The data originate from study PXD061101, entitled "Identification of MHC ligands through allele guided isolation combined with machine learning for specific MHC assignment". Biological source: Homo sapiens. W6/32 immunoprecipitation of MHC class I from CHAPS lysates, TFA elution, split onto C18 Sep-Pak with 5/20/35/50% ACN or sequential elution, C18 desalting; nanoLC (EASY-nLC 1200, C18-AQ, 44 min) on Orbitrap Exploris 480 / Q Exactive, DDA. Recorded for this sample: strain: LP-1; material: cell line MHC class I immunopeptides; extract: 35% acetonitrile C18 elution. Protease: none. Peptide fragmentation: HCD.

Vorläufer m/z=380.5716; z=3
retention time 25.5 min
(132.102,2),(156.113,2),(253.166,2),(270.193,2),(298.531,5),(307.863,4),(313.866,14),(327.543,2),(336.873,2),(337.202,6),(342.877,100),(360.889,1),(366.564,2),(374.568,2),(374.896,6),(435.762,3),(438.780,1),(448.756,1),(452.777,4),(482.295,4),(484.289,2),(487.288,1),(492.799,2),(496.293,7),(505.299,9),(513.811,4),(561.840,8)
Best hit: LRLPRRESL
Certainty: probable
Molecular formula: C49H90N18O13 | Intensity explained: 71% | Cleavages seen: 3 of 8 | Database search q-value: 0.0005 | From protein: Uncharacterized protein LINC03040 (LINC03040, Q8N319) | Precursor neutral mass: 1138.693 Da | Order not fixed by the main ion series: L3-S8
Ions assigned: y8+++ at 342.877, y8-NH3++ at 505.299, b8-NH3++ at 496.293, p-NH3+++ at 374.896, y8++ at 513.811, b7-NH3++ at 452.777, y7++ at 435.762, b2-NH3+ at 253.166, y1+ at 132.102, b2+ at 270.193, p-H2O+++ at 374.568